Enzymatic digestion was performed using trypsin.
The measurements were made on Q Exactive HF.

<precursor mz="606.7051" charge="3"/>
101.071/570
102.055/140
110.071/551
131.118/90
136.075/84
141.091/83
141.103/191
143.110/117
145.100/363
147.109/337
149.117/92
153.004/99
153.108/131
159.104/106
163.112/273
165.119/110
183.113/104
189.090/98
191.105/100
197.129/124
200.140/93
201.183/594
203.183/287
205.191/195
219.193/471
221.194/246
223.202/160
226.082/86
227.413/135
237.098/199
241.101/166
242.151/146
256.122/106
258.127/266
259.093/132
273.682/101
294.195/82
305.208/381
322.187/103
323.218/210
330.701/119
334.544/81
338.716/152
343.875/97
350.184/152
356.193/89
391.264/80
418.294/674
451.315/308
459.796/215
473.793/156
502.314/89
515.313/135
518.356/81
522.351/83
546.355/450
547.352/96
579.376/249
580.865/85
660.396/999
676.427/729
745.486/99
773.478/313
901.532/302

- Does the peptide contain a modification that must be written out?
  Yes. To report: an iTRAQ 8-plex tag on the N-terminus and an iTRAQ 8-plex tag on K10.

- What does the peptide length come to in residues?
  It contains 11 residues.

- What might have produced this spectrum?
  [iTRAQ8plex]-LQNLQLQPGK[iTRAQ8plex]A [high, 99%]

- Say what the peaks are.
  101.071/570 imm. Q
102.055/140 ?
110.071/551 ?
131.118/90 ?
136.075/84 ?
141.091/83 ?
141.103/191 ?
143.110/117 ?
145.100/363 ?
147.109/337 ?
149.117/92 ?
153.004/99 ?
153.108/131 ?
159.104/106 ?
163.112/273 ?
165.119/110 ?
183.113/104 ?
189.090/98 ?
191.105/100 ?
197.129/124 ?
200.140/93 ?
201.183/594 ?
203.183/287 ?
205.191/195 ?
219.193/471 ?
221.194/246 ?
223.202/160 ?
226.082/86 ?
227.413/135 ?
237.098/199 ?
241.101/166 ?
242.151/146 ?
256.122/106 ?
258.127/266 ?
259.093/132 ?
273.682/101 ?
294.195/82 ?
305.208/381 cleaved tag
322.187/103 ?
323.218/210 ?
330.701/119 ?
334.544/81 ?
338.716/152 y4^2
343.875/97 ?
350.184/152 ?
356.193/89 internal-QNL
391.264/80 ?
418.294/674 b1
451.315/308 ?
459.796/215 ?
473.793/156 ?
502.314/89 ?
515.313/135 ?
518.356/81 a2
522.351/83 y2
546.355/450 b2
547.352/96 ?
579.376/249 y3
580.865/85 ?
660.396/999 b3
676.427/729 y4
745.486/99 a4
773.478/313 b4
901.532/302 b5

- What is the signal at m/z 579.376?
  m/z 579.376 is identified as y3, representing the last 3 residues (GKA), charge 1+.

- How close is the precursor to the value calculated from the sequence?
  The mass error is -2.7 ppm, as the calculated m/z is 606.7068.

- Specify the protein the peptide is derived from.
  Sterol carrier protein 2 (SCP2, A0A452DRP4), residues 534 to 544.